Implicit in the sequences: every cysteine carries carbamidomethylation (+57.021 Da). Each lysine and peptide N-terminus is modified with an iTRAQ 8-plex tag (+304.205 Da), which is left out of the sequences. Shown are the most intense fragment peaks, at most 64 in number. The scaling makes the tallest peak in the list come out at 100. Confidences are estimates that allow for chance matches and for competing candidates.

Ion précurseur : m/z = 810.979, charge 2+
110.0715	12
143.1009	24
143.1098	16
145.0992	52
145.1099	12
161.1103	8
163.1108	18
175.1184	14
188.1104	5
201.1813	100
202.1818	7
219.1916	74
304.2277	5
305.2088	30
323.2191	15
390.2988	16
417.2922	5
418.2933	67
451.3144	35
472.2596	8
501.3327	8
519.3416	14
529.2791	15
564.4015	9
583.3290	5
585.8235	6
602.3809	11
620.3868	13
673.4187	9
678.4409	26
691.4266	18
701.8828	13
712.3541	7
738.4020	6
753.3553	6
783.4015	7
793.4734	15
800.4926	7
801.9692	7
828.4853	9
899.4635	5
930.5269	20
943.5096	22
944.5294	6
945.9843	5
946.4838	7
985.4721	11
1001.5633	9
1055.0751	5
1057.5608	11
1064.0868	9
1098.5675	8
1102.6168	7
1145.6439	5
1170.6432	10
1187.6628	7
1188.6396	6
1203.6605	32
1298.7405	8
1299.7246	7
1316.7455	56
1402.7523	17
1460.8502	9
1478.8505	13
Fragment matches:
- 451.3144: y1+
- 564.4015: y2+
- 678.4409: y3+
- 793.4734: y4+
- 930.5269: y5+
- 1001.5633: y6+
- 1102.6168: y7+
- 1203.6605: y8+
- 418.2933: b1+
- 519.3416: b2+
- 620.3868: b3+
- 691.4266: b4+
- 828.4853: b5+
- 943.5096: b6+
- 472.2596: b6++
- 1057.5608: b7+
- 529.2791: b7++
- 1170.6432: b8+
- 585.8235: b8++
- 501.3327: b2-H2O+
- 602.3809: b3-H2O+
- 673.4187: b4-H2O+
- 390.2988: a1+
- 800.4926: a5+
- 801.9692: p-H2O++
- 110.0715: Imm-H
- 305.2088: whole tag
Leading candidate: ITTAHDNLK
Conf.: 99%
Competing matches: none in contention
PTMs: only the fixed ones
Formula: C57[13C]14H121N19[15N]2O21
Theoretical neutral mass: 1619.9456 Da
Intensity explained: 43%
Precursor neutral mass: 1619.943 Da
Residues the ladder does not order: none

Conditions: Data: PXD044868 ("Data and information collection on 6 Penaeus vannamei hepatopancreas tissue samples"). Taxonomy: Penaeus vannamei. Recorded for this sample: material: hepatopancreas; treatment: white spot syndrome virus infection; time: 12 h post infection. Protease used: trypsin. Instrument of acquisition: Q Exactive HF.